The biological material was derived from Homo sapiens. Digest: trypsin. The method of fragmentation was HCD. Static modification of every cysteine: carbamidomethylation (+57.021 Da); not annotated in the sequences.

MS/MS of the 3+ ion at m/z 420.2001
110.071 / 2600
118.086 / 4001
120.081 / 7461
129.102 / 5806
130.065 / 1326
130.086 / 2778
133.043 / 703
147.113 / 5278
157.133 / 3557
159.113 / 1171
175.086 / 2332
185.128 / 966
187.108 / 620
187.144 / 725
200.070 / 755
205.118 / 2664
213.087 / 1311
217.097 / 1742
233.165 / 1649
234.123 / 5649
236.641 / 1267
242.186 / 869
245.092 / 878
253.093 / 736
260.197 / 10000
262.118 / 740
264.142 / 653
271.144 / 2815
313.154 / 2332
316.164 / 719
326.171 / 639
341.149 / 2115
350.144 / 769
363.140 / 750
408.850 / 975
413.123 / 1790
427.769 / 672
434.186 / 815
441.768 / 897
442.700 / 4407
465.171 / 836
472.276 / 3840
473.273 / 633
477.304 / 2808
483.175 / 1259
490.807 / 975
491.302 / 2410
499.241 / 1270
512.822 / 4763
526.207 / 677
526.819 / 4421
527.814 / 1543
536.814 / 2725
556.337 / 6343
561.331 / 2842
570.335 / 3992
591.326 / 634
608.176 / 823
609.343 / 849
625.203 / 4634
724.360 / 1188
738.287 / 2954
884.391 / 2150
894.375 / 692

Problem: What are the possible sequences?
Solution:
1) NFICDHPDIK (0.99)

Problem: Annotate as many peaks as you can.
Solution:
260.197: y2
120.081: immonium F
129.102: y1-H2O
234.123: a2
147.113: y1
442.700: y7^2
472.276: y4
130.086: y1-NH3
110.071: immonium H
884.391: y7
413.123: int(CDH)
499.241: y8^2
236.641: y4^2
724.360: y6
245.092: b2-NH3
242.186: y2-H2O
465.171: int(DHPD)
434.186: y7-NH3^2
350.144: int(DHP)
262.118: b2
133.043: immonium C(cam)
526.207: int(ICDH)
326.171: int(PDI)
591.326: y5-H2O

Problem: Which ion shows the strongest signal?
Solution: The ion y2 accounts for m/z 260.197: the last 2 residues (IK), charge 1+.

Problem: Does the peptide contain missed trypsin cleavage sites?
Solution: There are none.

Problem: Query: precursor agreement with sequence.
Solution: Calc. m/z 420.2010, error -2.2 ppm.